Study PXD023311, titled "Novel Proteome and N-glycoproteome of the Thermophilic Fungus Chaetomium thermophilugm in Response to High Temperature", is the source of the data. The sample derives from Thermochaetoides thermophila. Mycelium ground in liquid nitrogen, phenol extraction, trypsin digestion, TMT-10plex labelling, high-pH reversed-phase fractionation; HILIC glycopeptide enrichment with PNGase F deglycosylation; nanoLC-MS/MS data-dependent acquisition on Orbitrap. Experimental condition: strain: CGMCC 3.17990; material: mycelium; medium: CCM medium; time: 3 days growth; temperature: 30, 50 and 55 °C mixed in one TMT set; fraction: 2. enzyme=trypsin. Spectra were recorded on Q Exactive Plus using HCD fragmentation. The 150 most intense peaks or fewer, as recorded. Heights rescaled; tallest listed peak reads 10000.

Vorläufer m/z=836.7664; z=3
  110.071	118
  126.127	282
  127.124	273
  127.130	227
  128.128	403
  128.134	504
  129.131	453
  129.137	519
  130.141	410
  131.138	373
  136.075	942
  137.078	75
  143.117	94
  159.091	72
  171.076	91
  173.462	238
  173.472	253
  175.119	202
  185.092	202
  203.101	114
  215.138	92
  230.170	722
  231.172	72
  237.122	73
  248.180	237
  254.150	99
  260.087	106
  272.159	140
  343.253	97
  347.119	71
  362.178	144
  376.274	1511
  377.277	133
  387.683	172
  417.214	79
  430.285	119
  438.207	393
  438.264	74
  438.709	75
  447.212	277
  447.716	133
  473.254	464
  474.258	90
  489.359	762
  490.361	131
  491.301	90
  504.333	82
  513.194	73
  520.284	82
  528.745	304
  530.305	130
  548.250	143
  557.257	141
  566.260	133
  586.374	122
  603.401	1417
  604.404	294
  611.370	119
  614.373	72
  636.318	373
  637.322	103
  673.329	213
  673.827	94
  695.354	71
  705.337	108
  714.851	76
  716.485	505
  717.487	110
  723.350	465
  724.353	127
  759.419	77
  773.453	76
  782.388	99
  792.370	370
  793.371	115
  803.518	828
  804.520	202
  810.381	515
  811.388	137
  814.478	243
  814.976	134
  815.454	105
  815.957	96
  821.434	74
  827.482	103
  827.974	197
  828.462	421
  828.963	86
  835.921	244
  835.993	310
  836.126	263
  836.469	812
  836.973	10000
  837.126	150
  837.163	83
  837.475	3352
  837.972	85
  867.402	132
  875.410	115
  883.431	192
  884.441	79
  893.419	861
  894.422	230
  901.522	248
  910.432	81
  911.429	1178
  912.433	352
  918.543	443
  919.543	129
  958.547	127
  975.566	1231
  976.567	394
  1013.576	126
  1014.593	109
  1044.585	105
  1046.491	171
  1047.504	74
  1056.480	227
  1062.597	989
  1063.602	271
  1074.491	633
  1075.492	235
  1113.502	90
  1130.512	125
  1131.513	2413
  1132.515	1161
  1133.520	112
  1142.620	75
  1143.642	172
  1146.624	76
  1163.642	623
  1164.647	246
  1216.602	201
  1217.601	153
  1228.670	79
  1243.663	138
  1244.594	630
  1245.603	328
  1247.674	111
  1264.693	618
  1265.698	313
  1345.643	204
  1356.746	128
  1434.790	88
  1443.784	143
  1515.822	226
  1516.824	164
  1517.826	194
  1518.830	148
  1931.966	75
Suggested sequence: (+229.16)-GADYSSTYGITTSGDSLNLK(+229.16)
How sure: almost certain
Chemical formula: C103[13C]8H176N24[15N]2O39
Monoisotopic mass: 2507.2797 Da
Error: -0.9 ppm
Matched intensity: 56%
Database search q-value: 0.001
From protein: Glucanase (CTHT_0031000, G0S477)
Protein positions: 93-112
Neutral mass: 2507.277 Da
Cleavage: one end was not made by the enzyme
Identified fragments: y1 at 376.274 | y2 at 489.359 | y3 at 603.401 | y4 at 716.485 | y5 at 803.518 | y6 at 918.543 | y7 at 975.566 | y8 at 1062.597 | y9 at 1163.642 | y10 at 1264.693 | y12 at 1434.790 | b3 at 473.254 | b4 at 636.318 | b5 at 723.350 | b6 at 810.381 | b7 at 911.429 | b8 at 1074.491 | b9 at 1131.513 | b10 at 1244.594 | b11 at 1345.643 | y3-NH3 at 586.374 | y6-NH3 at 901.522 | y7-NH3 at 958.547 | y8-H2O at 1044.585 | y9-NH3 at 1146.624 | y10-NH3 at 1247.674 | b5-H2O at 705.337 | b6-H2O at 792.370 | b7-H2O at 893.419 | b8-H2O at 1056.480 | b9-H2O at 1113.502 | a5 at 695.354 | a6 at 782.388 | a7 at 883.431 | a8 at 1046.491 | a10 at 1216.602 | int TT-H2O at 185.092 | int TT at 203.101 | int IT at 215.138 | int GIT-H2O at 254.150 | int SGD at 260.087 | int GIT at 272.159 | int SGDS at 347.119 | immonium Y at 136.075 | intact tag at 230.170 | reporter ion at 126.127 | reporter ion at 127.124 | reporter ion at 127.130 | reporter ion at 128.128 | reporter ion at 128.134 | reporter ion at 129.131 | reporter ion at 129.137 | reporter ion at 130.141 | reporter ion at 131.138 | immonium Y isotope at 137.078 | intact tag isotope at 231.172 | y1 isotope at 377.277 | b3 isotope at 474.258 | y2 isotope at 490.361 | y3 isotope at 604.404 | b4 isotope at 637.322 | y4 isotope at 717.487 | b5 isotope at 724.353 | b6-H2O isotope at 793.371 | y5 isotope at 804.520 | b6 isotope at 811.388 | a7 isotope at 884.441 | b7-H2O isotope at 894.422 | b7 isotope at 912.433 | y6 isotope at 919.543 | y7 isotope at 976.567 | y8 isotope at 1063.602 | b8 isotope at 1075.492 | b9 isotope at 1132.515 | b9 2nd isotope at 1133.520 | y9 isotope at 1164.647 | a10 isotope at 1217.601 | b10 isotope at 1245.603 | y10 isotope at 1265.698